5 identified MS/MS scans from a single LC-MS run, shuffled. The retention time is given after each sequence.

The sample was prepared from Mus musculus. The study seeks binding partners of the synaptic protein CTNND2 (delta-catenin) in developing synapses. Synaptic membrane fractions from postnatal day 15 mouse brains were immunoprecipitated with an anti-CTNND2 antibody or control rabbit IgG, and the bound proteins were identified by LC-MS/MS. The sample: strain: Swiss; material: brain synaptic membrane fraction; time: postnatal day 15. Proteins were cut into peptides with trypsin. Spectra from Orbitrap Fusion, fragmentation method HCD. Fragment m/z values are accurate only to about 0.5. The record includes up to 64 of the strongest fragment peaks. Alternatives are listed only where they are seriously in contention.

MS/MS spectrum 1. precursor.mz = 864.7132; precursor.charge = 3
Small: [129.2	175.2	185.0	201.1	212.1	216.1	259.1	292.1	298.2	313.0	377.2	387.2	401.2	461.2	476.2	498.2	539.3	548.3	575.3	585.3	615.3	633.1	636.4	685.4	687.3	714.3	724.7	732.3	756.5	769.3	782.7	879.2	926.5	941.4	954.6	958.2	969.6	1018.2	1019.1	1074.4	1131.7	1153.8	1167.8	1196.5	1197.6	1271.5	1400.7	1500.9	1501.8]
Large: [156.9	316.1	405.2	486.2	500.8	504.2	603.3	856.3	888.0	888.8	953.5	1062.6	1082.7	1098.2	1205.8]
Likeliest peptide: LSDIEEMPNYESQDGGAAHQGSTR
Chance of being right: 99%
What each peak is: y1-H2O (156.9); y1 (175.2); b2 (201.1); y2-NH3 (259.1); b3-H2O (298.2); b3 (316.1); a4 (401.2); y5 (548.3); y13++ (636.4); y6 (685.4); b6 (687.3); y7 (756.5); y15++ (782.7); y17-H2O++ or y17-NH3++ (879.2); y17++ (888.0); y10 (941.4); y18++ (953.5); y19++ (1018.2); y20++ (1082.7); y22++ (1196.5); y13 (1271.5); y14 (1400.7)
RT (min): 43.0

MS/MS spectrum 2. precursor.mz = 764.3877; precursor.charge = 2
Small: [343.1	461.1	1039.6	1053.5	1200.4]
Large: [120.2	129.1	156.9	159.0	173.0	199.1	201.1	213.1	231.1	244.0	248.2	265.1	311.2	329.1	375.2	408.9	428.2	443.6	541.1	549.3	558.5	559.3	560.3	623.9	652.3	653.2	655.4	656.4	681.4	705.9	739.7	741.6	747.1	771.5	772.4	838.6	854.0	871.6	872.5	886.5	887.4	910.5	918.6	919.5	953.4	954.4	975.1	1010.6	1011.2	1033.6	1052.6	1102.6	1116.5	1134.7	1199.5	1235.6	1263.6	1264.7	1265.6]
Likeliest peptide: RLISSVDDFTEFV
Chance of being right: 99%
What each peak is: imm(F) (120.2); a1 (129.1); y2 (265.1); b6 (656.4); b12++ (705.9); b7 (771.5); y7 (872.5); b8 (886.5); b8 isotope (887.4); b9 (1033.6); b10-H2O (1116.5); a11 (1235.6); b11 (1263.6); b11 isotope (1264.7)
RT (min): 89.4

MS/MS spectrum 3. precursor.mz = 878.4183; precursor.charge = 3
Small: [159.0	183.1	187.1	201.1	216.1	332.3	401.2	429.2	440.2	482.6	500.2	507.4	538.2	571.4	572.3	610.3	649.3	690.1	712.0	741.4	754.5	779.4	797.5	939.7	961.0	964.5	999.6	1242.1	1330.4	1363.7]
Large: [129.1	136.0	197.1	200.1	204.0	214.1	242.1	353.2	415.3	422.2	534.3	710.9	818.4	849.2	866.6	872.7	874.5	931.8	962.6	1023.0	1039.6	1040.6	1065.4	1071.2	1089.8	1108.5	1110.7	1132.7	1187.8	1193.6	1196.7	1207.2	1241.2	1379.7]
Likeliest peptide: QLQSVAELEQKWQSEAEDAMQGK
Chance of being right: 99%
What each peak is: y1-H2O (129.1); imm(W) (159.0); y2-NH3 (187.1); y2 (204.0); a2 (214.1); b2 (242.1); y3 (332.3); b3-NH3 (353.2); b4-NH3 (440.2); y5 (534.3); b6-NH3 (610.3); y6 (649.3); y13++ (754.5); y14++ (818.4); y8 (849.2); parent-H2O+++ (872.7); y16++ (939.7); y18++ (1039.6); y10 (1065.4); b10-H2O (1108.5); y20++ (1132.7); y11 (1193.6); y21++ (1196.7); y12 (1379.7)
RT (min): 86.5

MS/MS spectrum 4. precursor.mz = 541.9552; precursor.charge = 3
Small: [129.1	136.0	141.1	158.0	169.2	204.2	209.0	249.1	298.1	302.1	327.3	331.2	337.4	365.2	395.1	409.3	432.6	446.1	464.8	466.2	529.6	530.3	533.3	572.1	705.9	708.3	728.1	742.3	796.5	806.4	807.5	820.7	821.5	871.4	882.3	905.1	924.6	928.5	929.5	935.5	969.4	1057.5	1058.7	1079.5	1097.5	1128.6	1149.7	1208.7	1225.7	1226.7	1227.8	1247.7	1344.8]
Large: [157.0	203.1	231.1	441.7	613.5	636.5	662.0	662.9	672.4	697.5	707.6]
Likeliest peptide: MVAPPAEPTRQPTTK
Chance of being right: 99%
What each peak is: y1-H2O (129.1); a2 (203.1); b2 (231.1); b3 (302.1); y3-H2O (331.2); y12+++ (441.7); y4 (446.1); y8++ (464.8); y9++ (529.6); y11++ (613.5); y12++ (662.0); y13++ (697.5); y8 (928.5); y8 isotope (929.5); y9 (1057.5); y9 isotope (1058.7); y10 (1128.6); y11-NH3 (1208.7); y11 (1225.7); y11 isotope (1226.7)
RT (min): 21.6

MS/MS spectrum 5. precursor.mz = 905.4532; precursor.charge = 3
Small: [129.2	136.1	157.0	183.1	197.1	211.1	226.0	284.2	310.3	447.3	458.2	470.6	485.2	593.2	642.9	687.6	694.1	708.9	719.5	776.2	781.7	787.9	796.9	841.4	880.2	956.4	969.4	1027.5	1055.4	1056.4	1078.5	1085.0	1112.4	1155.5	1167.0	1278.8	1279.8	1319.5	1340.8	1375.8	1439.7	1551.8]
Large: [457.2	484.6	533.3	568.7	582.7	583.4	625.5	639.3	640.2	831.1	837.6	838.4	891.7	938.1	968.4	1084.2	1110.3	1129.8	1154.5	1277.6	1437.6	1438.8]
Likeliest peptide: RQGDPNYHPVLPWVVDFTTPYGR
Chance of being right: 99%
What each peak is: imm(Y) (136.1); y1-H2O (157.0); b4 (457.2); b4 isotope (458.2); b8++ (484.6); b9++ (533.3); b10++ (582.7); y5 (593.2); b16+++ (625.5); b11++ (639.3); y12++ (719.5); y13++ (776.2); y7 (841.4); b15++ (880.2); y8 (956.4); b8 (968.4); b8 isotope (969.4); y9 (1055.4); y9 isotope (1056.4); b19++ (1112.4); y19++ (1129.8); y10 (1154.5); y10 isotope (1155.5); b11 (1277.6); y12 (1437.6); y12 isotope (1438.8)
RT (min): 83.5